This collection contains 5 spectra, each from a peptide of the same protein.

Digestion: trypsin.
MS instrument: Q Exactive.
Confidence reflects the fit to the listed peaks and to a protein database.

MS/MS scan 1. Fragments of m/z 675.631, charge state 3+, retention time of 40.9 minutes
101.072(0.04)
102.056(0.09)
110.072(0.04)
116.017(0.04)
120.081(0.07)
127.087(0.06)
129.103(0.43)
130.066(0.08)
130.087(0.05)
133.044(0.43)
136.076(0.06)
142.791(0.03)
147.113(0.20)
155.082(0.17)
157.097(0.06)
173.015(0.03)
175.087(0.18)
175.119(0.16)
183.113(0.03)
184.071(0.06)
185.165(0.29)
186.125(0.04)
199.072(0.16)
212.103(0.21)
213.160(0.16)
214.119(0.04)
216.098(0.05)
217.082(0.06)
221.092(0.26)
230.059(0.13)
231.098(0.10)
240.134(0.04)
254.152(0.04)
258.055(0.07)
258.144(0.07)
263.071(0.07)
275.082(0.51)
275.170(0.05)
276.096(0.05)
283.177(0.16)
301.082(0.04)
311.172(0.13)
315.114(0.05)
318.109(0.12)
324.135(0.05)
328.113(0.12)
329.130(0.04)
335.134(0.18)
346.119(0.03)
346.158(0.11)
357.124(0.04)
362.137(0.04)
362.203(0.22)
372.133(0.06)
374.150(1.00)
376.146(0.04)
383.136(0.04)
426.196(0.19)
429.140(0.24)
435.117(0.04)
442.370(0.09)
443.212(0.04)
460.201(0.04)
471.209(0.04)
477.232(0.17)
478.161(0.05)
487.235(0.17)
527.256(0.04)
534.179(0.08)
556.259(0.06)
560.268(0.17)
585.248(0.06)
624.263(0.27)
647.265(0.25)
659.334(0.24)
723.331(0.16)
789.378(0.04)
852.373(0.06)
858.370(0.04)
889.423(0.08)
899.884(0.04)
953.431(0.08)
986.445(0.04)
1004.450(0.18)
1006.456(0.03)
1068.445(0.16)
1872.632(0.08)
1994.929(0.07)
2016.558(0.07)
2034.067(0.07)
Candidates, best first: {"C[Carbamidomethyl]NVIC[Carbamidomethyl]PGGVDTEVM[Oxidation]DSQK": 0.99}
Fragment assignments: 101.07 [Q immonium]; 102.06 [E immonium]; 129.10 [y1-H2O]; 130.09 [y1-NH3]; 133.04 [a1]; 147.11 [y1]; 212.10 [int(PGG)]; 214.12 [int(GGV)]; 258.06 [b2-NH3]; 258.14 [y2-NH3]; 275.08 [b2]; 275.17 [y2]; 311.17 [int(PGGV)]; 315.11 [int(C[Carbamidomethyl]PG)]; 346.16 [a3]; 357.12 [b3-NH3]; 362.14 [int(VM[Oxidation]D)]; 362.20 [y3]; 372.13 [int(C[Carbamidomethyl]PGG)]; 374.15 [b3]; 426.20 [int(PGGVD)]; 460.20 [y4-NH3]; 477.23 [y4]; 478.16 [int(M[Oxidation]DSQ)]; 487.24 [b4]; 560.27 [y5-CH4SO]; 624.26 [y5]; 647.27 [b5]; 659.33 [y6-CH4SO]; 723.33 [y6]; 852.37 [y7]; 858.37 [b8]; 889.42 [y8-CH4SO]; 953.43 [y8]; 1004.45 [y9-CH4SO]; 1068.45 [y9]

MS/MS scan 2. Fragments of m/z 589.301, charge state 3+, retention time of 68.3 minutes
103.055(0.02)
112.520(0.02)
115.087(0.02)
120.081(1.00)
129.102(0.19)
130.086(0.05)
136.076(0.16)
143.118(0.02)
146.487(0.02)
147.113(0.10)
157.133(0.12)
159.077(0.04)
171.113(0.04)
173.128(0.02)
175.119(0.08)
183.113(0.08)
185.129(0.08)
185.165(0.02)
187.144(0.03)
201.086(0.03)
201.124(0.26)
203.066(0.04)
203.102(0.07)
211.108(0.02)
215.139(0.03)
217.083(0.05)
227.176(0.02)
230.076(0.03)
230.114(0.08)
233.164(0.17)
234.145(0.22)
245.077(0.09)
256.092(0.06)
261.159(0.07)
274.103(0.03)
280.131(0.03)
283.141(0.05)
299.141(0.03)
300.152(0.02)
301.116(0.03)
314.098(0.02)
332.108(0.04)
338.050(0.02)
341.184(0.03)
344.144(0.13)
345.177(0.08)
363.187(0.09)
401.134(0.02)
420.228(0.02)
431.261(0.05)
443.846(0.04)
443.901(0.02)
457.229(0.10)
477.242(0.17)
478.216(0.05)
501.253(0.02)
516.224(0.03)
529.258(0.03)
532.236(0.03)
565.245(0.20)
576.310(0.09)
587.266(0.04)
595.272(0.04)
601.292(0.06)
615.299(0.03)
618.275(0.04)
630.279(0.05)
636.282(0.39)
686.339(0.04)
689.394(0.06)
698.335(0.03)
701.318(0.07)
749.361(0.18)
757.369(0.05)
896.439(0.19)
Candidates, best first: {"VEDISAAALFLASDESK": 0.99}
Fragment assignments: 120.08 [F immonium]; 129.10 [y1-H2O]; 130.09 [y1-NH3]; 147.11 [y1]; 157.13 [int(AL-CO)]; 159.08 [int(SA)]; 185.13 [int(AL)]; 201.12 [a2]; 203.07 [int(SD)]; 211.11 [b2-H2O]; 217.08 [int(ES)]; 230.11 [int(SAA)]; 233.16 [int(LF-CO)]; 234.15 [y2]; 245.08 [int(ED)]; 256.09 [int(ASD-H2O)]; 261.16 [int(LF)]; 274.10 [int(ASD)]; 314.10 [int(SDE-H2O)]; 332.11 [int(SDE)]; 344.14 [b3]; 345.18 [y3-H2O]; 363.19 [y3]; 457.23 [b4]; 478.22 [y4]; 565.25 [y5]; 576.31 [y11++]; 615.30 [b6]; 618.28 [y6-H2O]; 636.28 [y6]; 686.34 [b7]; 749.36 [y7]; 757.37 [b8]; 896.44 [y8]

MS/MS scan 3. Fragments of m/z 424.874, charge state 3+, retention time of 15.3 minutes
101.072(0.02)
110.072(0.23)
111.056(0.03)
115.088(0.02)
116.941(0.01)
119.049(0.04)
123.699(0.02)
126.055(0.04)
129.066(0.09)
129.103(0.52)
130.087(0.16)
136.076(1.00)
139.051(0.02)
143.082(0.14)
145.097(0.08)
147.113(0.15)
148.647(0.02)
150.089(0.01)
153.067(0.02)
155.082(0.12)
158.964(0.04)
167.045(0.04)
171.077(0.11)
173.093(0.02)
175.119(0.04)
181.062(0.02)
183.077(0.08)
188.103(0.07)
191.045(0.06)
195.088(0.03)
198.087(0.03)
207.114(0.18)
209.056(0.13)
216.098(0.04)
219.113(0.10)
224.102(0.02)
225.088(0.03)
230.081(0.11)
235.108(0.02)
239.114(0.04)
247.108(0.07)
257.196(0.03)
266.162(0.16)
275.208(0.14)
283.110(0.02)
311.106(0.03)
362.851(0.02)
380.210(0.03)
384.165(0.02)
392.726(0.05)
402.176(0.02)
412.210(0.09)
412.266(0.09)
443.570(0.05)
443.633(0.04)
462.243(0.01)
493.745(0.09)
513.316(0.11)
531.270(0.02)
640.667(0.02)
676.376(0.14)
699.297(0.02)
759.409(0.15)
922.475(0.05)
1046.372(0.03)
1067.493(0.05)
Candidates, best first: {"NTAYM[Oxidation]YTHKK": 0.99}
Fragment assignments: 110.07 [H immonium]; 129.10 [y1-H2O]; 130.09 [y1-NH3]; 136.08 [Y immonium]; 145.10 [int(TA-CO)]; 147.11 [y1]; 155.08 [int(TA-H2O)]; 173.09 [int(TA)]; 188.10 [a2]; 198.09 [b2-H2O]; 207.11 [int(AY-CO)]; 216.10 [b2]; 235.11 [int(AY)]; 239.11 [int(TH)]; 257.20 [y2-H2O]; 266.16 [int(HK)]; 275.21 [y2]; 283.11 [int(YM[Oxidation]-CO)]; 311.11 [int(YM[Oxidation])]; 380.21 [y6-CH4SO++]; 384.17 [int(YTH-H2O)]; 402.18 [int(YTH)]; 412.21 [y6++]; 412.27 [y3]; 493.75 [y7++]; 513.32 [y4]; 676.38 [y5]; 922.48 [y7-CH4SO]

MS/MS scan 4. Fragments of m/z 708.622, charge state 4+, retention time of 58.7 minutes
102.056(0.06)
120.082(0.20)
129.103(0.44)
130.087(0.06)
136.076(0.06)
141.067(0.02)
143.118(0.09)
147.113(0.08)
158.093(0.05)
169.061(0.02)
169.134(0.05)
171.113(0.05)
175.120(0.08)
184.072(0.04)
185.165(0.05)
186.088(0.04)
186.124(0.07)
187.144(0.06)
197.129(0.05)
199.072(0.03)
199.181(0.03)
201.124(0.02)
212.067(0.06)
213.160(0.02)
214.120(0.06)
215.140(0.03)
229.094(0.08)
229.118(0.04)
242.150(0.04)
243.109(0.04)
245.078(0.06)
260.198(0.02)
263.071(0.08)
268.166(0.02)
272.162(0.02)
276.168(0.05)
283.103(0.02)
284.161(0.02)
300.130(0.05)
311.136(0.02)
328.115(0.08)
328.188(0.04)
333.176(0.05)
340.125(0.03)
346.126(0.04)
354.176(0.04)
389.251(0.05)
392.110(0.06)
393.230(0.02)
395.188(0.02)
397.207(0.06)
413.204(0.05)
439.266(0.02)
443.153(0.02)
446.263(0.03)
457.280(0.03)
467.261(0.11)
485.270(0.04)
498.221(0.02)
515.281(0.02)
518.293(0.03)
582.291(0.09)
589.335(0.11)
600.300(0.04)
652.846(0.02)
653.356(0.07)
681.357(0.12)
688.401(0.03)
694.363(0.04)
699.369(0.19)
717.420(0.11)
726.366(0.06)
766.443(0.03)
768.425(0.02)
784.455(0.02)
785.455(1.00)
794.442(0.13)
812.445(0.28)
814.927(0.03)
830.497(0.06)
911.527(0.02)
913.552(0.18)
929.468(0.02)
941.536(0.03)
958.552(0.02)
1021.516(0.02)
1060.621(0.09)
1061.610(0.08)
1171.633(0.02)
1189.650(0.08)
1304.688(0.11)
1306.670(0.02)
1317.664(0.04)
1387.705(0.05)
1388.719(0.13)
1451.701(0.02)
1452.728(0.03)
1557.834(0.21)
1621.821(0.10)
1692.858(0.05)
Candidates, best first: {"EGGKIDVLVNNAGIM[Oxidation]DEFKPVAEITR": 0.99}
Fragment assignments: 102.06 [a1]; 120.08 [F immonium]; 143.12 [int(GI-CO)]; 158.09 [y1-NH3]; 169.06 [b2-H2O]; 169.13 [int(PV-CO)]; 171.11 [int(GI)]; 175.12 [y1]; 185.17 [int(VL-CO)]; 186.09 [int(NA)]; 186.12 [y3-H2O++]; 187.14 [int(IT-CO)]; 197.13 [int(PV)]; 201.12 [int(ID-CO)]; 213.16 [int(VL)]; 214.12 [int(VN)]; 215.14 [int(IT)]; 229.09 [int(NN)]; 229.12 [int(ID)]; 242.15 [int(AGI)]; 243.11 [int(NAG)]; 245.08 [int(DE)]; 263.07 [int(M[Oxidation]D)]; 268.17 [int(PVA)]; 276.17 [y2]; 300.13 [int(NNA)]; 328.19 [int(IDV)]; 354.18 [b4-H2O]; 389.25 [y3]; 393.23 [y7++]; 397.21 [int(PVAE)]; 457.28 [y8++]; 467.26 [b5-H2O]; 485.27 [b5]; 518.29 [y4]; 582.29 [b6-H2O]; 589.34 [y5]; 600.30 [b6]; 652.85 [y11++]; 681.36 [b7-H2O]; 688.40 [y6]; 694.36 [y12-CH4SO++]; 699.37 [b7]; 726.37 [y12++]; 768.43 [y7-NH3]; 784.46 [a8]; 785.46 [y7]; 794.44 [b8-H2O]; 812.45 [b8]; 911.53 [b9]; 913.55 [y8]; 1060.62 [y9]; 1171.63 [y10-H2O]; 1189.65 [y10]; 1304.69 [y11]; 1451.70 [y12]; 1557.83 [y14-CH4SO]; 1621.82 [y14]; 1692.86 [y15]

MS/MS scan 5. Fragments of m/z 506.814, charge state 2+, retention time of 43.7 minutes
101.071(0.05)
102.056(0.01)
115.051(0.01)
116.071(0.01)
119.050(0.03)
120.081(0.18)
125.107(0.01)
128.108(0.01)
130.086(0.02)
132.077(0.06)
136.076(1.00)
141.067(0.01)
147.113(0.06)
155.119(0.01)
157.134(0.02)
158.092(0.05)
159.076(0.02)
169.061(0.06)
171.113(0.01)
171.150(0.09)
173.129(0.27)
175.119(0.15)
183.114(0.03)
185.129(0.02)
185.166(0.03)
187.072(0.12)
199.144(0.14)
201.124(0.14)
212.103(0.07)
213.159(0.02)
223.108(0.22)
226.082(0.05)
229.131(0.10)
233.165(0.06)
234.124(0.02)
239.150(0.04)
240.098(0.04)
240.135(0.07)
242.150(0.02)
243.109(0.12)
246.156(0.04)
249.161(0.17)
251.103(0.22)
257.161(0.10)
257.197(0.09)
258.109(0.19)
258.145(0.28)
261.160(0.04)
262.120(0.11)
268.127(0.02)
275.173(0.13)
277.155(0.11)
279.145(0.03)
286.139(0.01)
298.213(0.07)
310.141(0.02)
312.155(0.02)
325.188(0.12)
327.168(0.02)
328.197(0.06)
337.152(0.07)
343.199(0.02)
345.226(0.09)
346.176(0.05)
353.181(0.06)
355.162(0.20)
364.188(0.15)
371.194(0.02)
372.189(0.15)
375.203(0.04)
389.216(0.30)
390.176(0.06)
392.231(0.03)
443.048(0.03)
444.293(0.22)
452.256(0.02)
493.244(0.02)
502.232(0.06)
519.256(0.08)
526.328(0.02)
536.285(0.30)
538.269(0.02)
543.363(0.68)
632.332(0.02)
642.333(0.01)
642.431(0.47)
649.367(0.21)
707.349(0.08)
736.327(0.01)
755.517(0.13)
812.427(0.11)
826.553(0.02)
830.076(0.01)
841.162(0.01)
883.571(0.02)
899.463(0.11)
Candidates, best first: {"EGALVVVVAR": 0.99}
Fragment assignments: 102.06 [a1]; 158.09 [y1-NH3]; 159.08 [a2]; 169.06 [b2-H2O]; 175.12 [y1]; 187.07 [b2]; 229.13 [y2-NH3]; 240.10 [b3-H2O]; 242.15 [int(GAL)]; 246.16 [y2]; 258.11 [b3]; 298.21 [int(VVV)]; 328.20 [y3-NH3]; 343.20 [a4]; 345.23 [y3]; 353.18 [b4-H2O]; 371.19 [b4]; 444.29 [y4]; 452.26 [b5-H2O]; 543.36 [y5]; 642.43 [y6]; 755.52 [y7]; 826.55 [y8]; 883.57 [y9]
Likely interfering peptide: ISYLFNQK (2+, m/z 506.78): 147.11 [y1]; 201.12 [b2]; 275.17 [y2]; 364.19 [b3]; 389.22 [y3]; 536.29 [y4]; 649.37 [y5]; 812.43 [y6]; 899.46 [y7]

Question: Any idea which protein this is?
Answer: Oxidoreductase, short chain dehydrogenase/reductase family protein (FUT82_04375, A0A0B7GW07, Treponema phagedenis).

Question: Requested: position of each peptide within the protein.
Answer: EGALVVVVAR (28-37), EGGKIDVLVNNAGIMDEFKPVAEITR (79-104), NTAYMYTHKK (169-178), CNVICPGGVDTEVMDSQK (181-198), VEDISAAALFLASDESK (221-237).

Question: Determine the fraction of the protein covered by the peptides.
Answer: A total of 81 of 253 residues (32%).